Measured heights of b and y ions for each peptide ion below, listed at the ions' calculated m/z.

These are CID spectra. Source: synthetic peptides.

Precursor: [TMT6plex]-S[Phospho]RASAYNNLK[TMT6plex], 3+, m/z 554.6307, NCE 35
245.1835 / 0.04 (y2^2+)
277.1385 / 0.05 (b2^2+)
302.2050 / 0.03 (y3^2+)
312.6570 / 0.08 (b3^2+)
356.1730 / 0.16 (b4^2+)
359.2265 / 0.16 (y4^2+)
376.2757 / 1.00 (y1)
391.6916 / 0.09 (b5^2+)
397.1686 / 0.13 (b1)
440.7581 / 0.11 (y5^2+)
473.2233 / 0.49 (b6^2+)
476.2767 / 0.13 (y6^2+)
489.3598 / 0.47 (y2)
519.7927 / 0.16 (y7^2+)
530.2448 / 0.74 (b7^2+)
587.2662 / 0.39 (b8^2+)
603.4027 / 0.38 (y3)
624.3068 / 0.09 (b3)
633.3618 / 0.16 (y9^2+)
643.8082 / 0.30 (b9^2+)
711.3388 / 0.05 (b4)
717.4457 / 0.32 (y4)
782.3759 / 0.06 (b5)
880.5090 / 0.11 (y5)
945.4393 / 0.05 (b6)
951.5461 / 0.29 (y6)
1038.5781 / 0.05 (y7)
1059.4822 / 0.02 (b7)
1109.6152 / 0.02 (y8)

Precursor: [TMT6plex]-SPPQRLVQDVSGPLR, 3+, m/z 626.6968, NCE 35
175.1190 / 0.01 (y1)
288.2030 / 0.01 (y2)
317.2022 / 0.30 (b1)
385.2558 / 0.05 (y3)
398.2374 / 0.19 (b5^2+)
414.2550 / 0.02 (b2)
436.2352 / 0.03 (y8^2+)
442.2773 / 0.10 (y4)
454.7794 / 0.07 (b6^2+)
504.3136 / 0.08 (b7^2+)
511.3078 / 0.02 (b3)
529.3093 / 0.21 (y5)
542.3115 / 0.02 (y10^2+)
568.3429 / 0.27 (b8^2+)
620.3621 / 0.10 (y11^2+)
628.3777 / 0.06 (y6)
639.3663 / 0.09 (b4)
675.3906 / 0.19 (b10^2+)
684.3913 / 0.03 (y12^2+)
718.9066 / 0.13 (b11^2+)
732.9177 / 0.10 (y13^2+)
743.4046 / 0.19 (y7)
747.4173 / 0.58 (b12^2+)
781.4441 / 1.00 (y14^2+)
795.9437 / 0.22 (b13^2+)
852.4857 / 0.47 (b14^2+)
871.4632 / 0.16 (y8)
908.5515 / 0.01 (b6)
970.5316 / 0.09 (y9)
1007.6199 / 0.01 (b7)
1083.6157 / 0.09 (y10)

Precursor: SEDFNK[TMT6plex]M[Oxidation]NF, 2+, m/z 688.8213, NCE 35
217.0819 / 0.06 (b2)
280.1292 / 0.18 (y2)
332.1089 / 0.25 (b3)
427.1646 / 0.38 (y3)
449.7363 / 0.08 (y5^2+)
475.7427 / 0.07 (b6^2+)
479.1772 / 0.13 (b4)
523.2706 / 0.33 (y6^2+)
549.2604 / 0.27 (b7^2+)
580.7840 / 0.49 (y7^2+)
593.2202 / 0.18 (b5)
606.2819 / 1.00 (b8^2+)
645.3053 / 0.25 (y8^2+)
784.4225 / 0.44 (y4)
898.4654 / 0.54 (y5)
950.4781 / 0.76 (b6)
1045.5338 / 0.14 (y6)
1097.5134 / 0.45 (b7)
1160.5608 / 0.09 (y7)

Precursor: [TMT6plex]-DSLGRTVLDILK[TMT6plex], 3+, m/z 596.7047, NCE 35
345.1971 / 0.28 (b1)
359.2390 / 0.03 (y4^2+)
376.2757 / 0.58 (y1)
379.7216 / 0.27 (b5^2+)
430.2454 / 0.13 (b6^2+)
432.2292 / 0.07 (b2)
479.7796 / 0.16 (b7^2+)
489.3598 / 0.52 (y2)
515.8391 / 0.02 (y7^2+)
536.3217 / 0.48 (b8^2+)
545.3132 / 0.71 (b3)
602.4438 / 1.00 (y3)
622.4004 / 0.05 (y9^2+)
650.3771 / 0.27 (b10^2+)
678.9424 / 0.07 (y10^2+)
706.9192 / 0.21 (b11^2+)
717.4708 / 0.33 (y4)
722.4584 / 0.65 (y11^2+)
758.4358 / 0.03 (b5)
830.5549 / 0.20 (y5)
859.4835 / 0.01 (b6)
929.6233 / 0.05 (y6)
958.5519 / 0.06 (b7)
1030.6710 / 0.18 (y7)
1071.6360 / 0.02 (b8)
1186.6630 / 0.04 (b9)
1299.7469 / 0.02 (b10)
1412.8311 / 0.02 (b11)

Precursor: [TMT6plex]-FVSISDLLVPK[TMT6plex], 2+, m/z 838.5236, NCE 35
376.2757 / 0.11 (y1)
377.2386 / 0.08 (b1)
473.3285 / 1.00 (y2)
476.3070 / 0.07 (b2)
563.3391 / 0.08 (b3)
572.3969 / 0.13 (y3)
676.4232 / 0.09 (b4)
685.4810 / 0.06 (y4)
763.4551 / 0.05 (b5)
798.5651 / 0.18 (y5)
878.4821 / 0.36 (b6)
913.5920 / 0.04 (y6)
991.5662 / 0.22 (b7)
1000.6240 / 0.12 (y7)
1104.6503 / 0.42 (b8)
1113.7081 / 0.03 (y8)
1200.7401 / 0.08 (y9)
1203.7186 / 0.80 (b9)
1299.8085 / 0.05 (y10)
1300.7714 / 0.02 (b10)

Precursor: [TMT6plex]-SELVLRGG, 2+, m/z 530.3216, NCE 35
289.1619 / 0.06 (y3)
317.2022 / 0.08 (b1)
402.2459 / 0.08 (y4)
446.2448 / 0.23 (b2)
464.2949 / 1.00 (b6^2+)
492.8056 / 0.17 (b7^2+)
501.3144 / 0.22 (y5)
559.3289 / 0.22 (b3)
614.3984 / 0.29 (y6)
658.3973 / 0.77 (b4)
743.4410 / 0.12 (y7)
771.4814 / 0.30 (b5)

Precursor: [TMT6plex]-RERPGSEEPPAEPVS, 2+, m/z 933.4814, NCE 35
302.1711 / 0.03 (y3)
386.2713 / 0.05 (b1)
515.3139 / 0.05 (b2)
521.2856 / 0.05 (b7^2+)
585.8069 / 0.10 (b8^2+)
599.3035 / 0.02 (y6)
634.3333 / 0.02 (b9^2+)
671.4150 / 0.09 (b3)
682.8596 / 0.05 (b10^2+)
696.3563 / 0.79 (y7)
718.3782 / 0.17 (b11^2+)
740.8494 / 0.03 (y14^2+)
768.4678 / 0.11 (b4)
782.8995 / 1.00 (b12^2+)
825.3989 / 0.07 (y8)
831.4258 / 0.10 (b13^2+)
880.9601 / 0.35 (b14^2+)
912.5213 / 0.17 (b6)
1041.4735 / 0.27 (y10)
1170.6064 / 0.42 (b8)
1195.5477 / 0.04 (y12)
1351.6488 / 0.05 (y13)
1480.6914 / 0.01 (y14)